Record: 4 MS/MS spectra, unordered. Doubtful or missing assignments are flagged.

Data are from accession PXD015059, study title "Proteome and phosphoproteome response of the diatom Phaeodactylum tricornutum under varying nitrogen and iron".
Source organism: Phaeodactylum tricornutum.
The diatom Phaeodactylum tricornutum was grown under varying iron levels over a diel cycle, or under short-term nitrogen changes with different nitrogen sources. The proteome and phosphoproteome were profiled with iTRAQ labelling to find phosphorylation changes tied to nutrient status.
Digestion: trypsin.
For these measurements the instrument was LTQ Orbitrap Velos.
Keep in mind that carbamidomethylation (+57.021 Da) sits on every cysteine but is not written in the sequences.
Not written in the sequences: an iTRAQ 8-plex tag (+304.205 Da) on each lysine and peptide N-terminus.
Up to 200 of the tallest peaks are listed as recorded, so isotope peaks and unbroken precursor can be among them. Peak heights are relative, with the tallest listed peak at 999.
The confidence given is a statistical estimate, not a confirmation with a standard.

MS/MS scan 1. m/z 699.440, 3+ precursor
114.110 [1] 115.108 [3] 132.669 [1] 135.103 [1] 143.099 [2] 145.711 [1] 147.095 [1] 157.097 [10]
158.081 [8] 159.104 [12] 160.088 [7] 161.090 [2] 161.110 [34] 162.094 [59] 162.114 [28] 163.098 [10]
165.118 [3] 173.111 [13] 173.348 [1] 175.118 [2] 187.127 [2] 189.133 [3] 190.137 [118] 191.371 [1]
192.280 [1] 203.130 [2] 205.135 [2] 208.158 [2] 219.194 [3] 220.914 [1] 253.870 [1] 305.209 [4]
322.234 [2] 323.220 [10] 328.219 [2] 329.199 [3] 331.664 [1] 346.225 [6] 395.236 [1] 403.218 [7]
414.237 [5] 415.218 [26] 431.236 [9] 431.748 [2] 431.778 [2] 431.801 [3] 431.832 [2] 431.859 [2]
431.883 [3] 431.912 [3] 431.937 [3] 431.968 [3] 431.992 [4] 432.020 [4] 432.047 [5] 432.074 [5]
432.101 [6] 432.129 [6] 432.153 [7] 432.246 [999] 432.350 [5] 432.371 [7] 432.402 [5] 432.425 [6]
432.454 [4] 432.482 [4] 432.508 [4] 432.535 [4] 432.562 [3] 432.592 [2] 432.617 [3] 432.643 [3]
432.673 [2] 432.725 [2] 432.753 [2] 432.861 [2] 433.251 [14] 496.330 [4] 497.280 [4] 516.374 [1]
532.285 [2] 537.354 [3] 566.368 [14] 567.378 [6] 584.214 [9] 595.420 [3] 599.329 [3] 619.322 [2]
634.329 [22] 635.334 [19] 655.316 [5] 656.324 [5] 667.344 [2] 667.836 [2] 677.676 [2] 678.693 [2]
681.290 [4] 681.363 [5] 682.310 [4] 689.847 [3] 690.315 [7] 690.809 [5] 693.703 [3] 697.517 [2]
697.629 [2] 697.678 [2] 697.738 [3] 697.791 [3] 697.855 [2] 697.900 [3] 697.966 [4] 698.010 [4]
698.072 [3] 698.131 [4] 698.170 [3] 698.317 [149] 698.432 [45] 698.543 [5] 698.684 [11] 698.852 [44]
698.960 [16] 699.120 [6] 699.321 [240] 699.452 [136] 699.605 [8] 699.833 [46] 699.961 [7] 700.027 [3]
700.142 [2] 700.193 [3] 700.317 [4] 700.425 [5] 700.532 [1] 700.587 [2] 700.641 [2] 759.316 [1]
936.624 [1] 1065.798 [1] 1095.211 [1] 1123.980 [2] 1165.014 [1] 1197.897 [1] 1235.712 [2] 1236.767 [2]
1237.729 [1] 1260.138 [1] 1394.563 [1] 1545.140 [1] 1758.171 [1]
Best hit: no reliable match

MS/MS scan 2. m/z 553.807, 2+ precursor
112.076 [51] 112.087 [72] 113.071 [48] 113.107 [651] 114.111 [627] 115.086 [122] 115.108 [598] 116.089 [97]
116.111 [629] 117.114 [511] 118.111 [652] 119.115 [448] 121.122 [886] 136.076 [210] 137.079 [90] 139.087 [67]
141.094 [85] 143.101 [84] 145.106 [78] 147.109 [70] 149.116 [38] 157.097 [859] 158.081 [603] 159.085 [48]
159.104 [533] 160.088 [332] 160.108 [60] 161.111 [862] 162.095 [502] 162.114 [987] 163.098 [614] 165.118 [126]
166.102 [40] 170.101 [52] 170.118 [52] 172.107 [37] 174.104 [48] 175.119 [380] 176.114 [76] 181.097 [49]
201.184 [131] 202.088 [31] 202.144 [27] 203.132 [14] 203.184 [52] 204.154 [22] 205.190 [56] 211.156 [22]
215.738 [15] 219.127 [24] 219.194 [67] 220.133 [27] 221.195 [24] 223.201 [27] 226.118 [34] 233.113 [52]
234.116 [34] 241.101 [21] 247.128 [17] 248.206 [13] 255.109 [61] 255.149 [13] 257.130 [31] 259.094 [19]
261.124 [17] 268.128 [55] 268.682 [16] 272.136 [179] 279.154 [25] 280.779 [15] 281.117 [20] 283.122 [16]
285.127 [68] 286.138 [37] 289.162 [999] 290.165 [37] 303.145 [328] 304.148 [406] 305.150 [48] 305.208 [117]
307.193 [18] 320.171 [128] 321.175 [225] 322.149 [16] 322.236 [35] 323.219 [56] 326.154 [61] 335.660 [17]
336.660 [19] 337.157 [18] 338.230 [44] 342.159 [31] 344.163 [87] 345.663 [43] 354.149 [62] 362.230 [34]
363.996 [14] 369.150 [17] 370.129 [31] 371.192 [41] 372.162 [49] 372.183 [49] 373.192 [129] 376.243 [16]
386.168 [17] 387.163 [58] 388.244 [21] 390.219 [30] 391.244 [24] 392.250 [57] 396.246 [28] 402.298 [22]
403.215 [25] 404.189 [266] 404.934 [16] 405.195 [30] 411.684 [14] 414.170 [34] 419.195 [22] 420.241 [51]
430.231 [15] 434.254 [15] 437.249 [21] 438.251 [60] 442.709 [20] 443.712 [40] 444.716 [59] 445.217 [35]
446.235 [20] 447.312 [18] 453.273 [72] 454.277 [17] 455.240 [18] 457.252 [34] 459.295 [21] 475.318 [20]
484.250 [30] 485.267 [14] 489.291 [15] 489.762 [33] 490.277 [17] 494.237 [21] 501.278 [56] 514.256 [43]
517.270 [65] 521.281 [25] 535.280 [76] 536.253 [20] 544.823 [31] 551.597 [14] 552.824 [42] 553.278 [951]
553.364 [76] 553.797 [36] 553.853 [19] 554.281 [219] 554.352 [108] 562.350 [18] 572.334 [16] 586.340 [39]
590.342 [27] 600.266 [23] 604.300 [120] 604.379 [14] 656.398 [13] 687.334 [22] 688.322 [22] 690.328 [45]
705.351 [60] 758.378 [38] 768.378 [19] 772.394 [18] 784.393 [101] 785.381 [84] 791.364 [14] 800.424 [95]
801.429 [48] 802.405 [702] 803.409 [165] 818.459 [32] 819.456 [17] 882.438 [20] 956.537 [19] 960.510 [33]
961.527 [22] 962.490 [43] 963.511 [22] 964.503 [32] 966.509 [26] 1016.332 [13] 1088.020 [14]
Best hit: no confident match

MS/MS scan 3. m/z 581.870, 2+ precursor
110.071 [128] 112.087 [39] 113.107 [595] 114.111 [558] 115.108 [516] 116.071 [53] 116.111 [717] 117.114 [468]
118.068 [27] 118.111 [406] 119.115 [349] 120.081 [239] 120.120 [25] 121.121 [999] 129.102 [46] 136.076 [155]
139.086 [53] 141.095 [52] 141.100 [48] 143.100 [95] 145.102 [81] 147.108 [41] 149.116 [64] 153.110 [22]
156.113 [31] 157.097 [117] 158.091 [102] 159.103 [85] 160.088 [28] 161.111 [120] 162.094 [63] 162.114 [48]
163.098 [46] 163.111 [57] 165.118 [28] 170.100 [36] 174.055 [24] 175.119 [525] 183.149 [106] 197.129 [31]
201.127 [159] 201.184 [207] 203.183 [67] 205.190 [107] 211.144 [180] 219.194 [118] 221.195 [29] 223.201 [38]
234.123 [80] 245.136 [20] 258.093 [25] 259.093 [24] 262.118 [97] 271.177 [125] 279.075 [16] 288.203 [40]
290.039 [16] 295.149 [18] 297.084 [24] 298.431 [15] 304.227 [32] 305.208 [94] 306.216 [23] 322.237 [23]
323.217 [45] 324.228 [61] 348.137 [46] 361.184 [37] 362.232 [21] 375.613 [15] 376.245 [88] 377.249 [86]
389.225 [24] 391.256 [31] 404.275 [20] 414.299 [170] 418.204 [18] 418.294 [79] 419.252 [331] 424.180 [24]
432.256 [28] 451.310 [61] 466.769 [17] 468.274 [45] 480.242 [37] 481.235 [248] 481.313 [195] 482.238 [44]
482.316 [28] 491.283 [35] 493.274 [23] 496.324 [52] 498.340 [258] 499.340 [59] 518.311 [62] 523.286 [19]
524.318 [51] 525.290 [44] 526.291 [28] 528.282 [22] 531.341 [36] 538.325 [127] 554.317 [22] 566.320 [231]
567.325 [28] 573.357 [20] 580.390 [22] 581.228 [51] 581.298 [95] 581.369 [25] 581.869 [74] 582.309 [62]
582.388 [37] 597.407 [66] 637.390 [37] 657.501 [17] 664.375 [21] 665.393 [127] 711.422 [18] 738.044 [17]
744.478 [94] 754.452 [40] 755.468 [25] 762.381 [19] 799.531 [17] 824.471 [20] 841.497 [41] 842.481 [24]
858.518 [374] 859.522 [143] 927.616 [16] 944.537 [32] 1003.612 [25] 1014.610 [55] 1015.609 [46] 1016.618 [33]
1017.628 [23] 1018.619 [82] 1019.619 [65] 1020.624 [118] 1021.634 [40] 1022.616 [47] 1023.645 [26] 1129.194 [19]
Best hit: NFVPLIR
Confidence: fair, 65%
Fragment annotation:
- immonium R-NH3, 112.09
- reporter ion, 113.11
- reporter ion, 114.11
- reporter ion, 115.11
- reporter ion, 116.11
- reporter ion, 117.11
- reporter ion, 118.11
- reporter ion, 119.12
- reporter ion, 120.12
- reporter ion, 121.12
- y1-NH3, 158.09
- y1, 175.12
- y2-NH3, 271.18
- y2, 288.20
- internal PLI, 324.23
- b1, 419.25
- y4-NH3, 481.31
- y4-NH3 isotope, 482.32
- y4, 498.34
- y4 isotope, 499.34
- a2, 538.33
- b2, 566.32
- b2 isotope, 567.33
- prec-NH3++, 573.36
- prec++, 581.87
- y5, 597.41
- b3, 665.39
- y6, 744.48

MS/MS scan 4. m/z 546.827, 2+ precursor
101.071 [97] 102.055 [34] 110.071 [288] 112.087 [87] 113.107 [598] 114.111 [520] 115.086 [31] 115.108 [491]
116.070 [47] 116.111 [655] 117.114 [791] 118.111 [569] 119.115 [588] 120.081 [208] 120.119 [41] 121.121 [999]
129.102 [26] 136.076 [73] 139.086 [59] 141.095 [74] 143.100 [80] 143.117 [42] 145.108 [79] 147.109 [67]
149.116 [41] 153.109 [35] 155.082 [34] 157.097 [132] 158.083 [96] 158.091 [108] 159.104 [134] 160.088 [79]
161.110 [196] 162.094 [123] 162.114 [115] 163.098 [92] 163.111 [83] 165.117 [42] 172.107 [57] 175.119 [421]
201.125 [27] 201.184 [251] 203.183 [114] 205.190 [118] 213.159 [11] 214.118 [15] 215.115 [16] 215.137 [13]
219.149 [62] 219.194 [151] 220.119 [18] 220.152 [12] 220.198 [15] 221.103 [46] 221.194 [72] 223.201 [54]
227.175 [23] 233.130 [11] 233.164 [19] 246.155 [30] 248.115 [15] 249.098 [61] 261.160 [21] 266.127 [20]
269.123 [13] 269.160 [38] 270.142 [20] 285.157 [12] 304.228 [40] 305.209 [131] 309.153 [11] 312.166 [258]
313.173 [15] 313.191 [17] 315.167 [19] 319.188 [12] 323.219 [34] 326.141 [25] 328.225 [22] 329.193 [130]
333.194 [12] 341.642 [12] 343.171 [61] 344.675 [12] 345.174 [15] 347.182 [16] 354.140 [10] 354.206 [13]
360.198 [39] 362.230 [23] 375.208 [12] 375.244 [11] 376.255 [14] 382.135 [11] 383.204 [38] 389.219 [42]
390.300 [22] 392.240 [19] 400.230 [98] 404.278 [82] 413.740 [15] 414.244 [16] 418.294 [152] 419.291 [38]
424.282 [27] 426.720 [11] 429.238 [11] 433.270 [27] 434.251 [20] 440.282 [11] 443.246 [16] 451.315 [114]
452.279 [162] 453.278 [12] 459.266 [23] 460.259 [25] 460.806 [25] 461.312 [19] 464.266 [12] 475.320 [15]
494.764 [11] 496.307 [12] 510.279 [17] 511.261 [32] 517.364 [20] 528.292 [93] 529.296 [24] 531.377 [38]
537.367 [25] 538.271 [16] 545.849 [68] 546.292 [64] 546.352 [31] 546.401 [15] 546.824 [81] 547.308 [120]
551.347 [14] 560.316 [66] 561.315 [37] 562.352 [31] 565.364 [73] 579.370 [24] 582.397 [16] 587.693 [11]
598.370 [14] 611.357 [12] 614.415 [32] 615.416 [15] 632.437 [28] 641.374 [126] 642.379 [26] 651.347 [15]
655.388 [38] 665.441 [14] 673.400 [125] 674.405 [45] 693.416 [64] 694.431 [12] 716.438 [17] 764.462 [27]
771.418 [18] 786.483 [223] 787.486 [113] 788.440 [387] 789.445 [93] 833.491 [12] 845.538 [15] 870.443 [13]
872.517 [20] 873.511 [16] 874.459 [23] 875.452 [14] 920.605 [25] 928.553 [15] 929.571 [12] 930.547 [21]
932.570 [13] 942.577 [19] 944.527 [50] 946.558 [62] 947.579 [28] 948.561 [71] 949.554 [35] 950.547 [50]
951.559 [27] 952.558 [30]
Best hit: FLQAPGR
Confidence: tentative, 60%
Fragment annotation:
- immonium Q, 101.07
- immonium R-NH3, 112.09
- reporter ion, 113.11
- reporter ion, 114.11
- reporter ion, 115.11
- reporter ion, 116.11
- reporter ion, 117.11
- reporter ion, 118.11
- reporter ion, 119.12
- reporter ion, 120.12
- reporter ion, 121.12
- y1-NH3, 158.09
- y1, 175.12
- y2-NH3, 215.12
- y3-NH3, 312.17
- y3, 329.19
- y4-NH3, 383.20
- y4, 400.23
- a1, 424.28
- b1, 452.28
- b1 isotope, 453.28
- y5-NH3, 511.26
- y5, 528.29
- y5 isotope, 529.30
- a2, 537.37
- prec++, 546.82
- b2, 565.36
- y6, 641.37
- y6 isotope, 642.38
- b3, 693.42
- b4, 764.46